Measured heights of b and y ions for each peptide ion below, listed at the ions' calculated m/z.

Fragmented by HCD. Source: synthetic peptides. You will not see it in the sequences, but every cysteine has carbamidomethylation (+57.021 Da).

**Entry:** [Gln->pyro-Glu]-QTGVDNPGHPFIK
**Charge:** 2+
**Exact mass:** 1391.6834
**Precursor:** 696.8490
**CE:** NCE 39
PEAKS
147.113 ... 29 <y_1>
213.087 ... 7 <b_2>
260.197 ... 40 <y_2>
270.108 ... 3 <b_3>
349.703 ... 1 <y_6 2+>
369.177 ... 27 <b_4>
398.229 ... 10 <y_7 2+>
407.265 ... 16 <y_3>
484.204 ... 12 <b_5>
504.318 ... 100 <y_4>
598.247 ... 4 <b_6>
641.377 ... 6 <y_5>
695.299 ... 1 <b_7>
698.398 ... 7 <y_6>
752.321 ... 1 <b_8>
795.451 ... 32 <y_7>
889.380 ... 3 <b_9>
909.494 ... 3 <y_8>
1024.521 ... 6 <y_9>
1133.501 ... 1 <b_11>

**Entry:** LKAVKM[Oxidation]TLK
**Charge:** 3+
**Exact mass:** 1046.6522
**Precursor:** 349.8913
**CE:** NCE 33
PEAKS
147.113 ... 100 <y_1>
242.186 ... 31 <b_2>
260.197 ... 37 <y_2>
313.223 ... 11 <b_3>
318.691 ... 19 <y_5 2+>
344.215 ... 4 <b_6 2+>
361.245 ... 44 <y_3>
368.225 ... 30 <y_6 2+>
394.739 ... 8 <b_7 2+>
403.744 ... 37 <y_7 2+>
412.292 ... 8 <b_4>
467.791 ... 26 <y_8 2+>
508.280 ... 49 <y_4>
636.375 ... 96 <y_5>
735.443 ... 31 <y_6>
788.470 ... 8 <b_7>
806.480 ... 26 <y_7>

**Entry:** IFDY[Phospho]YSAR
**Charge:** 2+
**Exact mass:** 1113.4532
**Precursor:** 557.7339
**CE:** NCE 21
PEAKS
175.119 ... 2 <y_1>
246.156 ... 2 <y_2>
261.160 ... 31 <b_2>
333.188 ... 4 <y_3>
376.187 ... 6 <b_3>
427.658 ... 3 <y_6 2+>
496.251 ... 9 <y_4>
501.192 ... 47 <y_7 2+>
619.216 ... 4 <b_4>
739.281 ... 12 <y_5>
782.280 ... 1 <b_5>
854.308 ... 100 <y_6>
1001.376 ... 34 <y_7>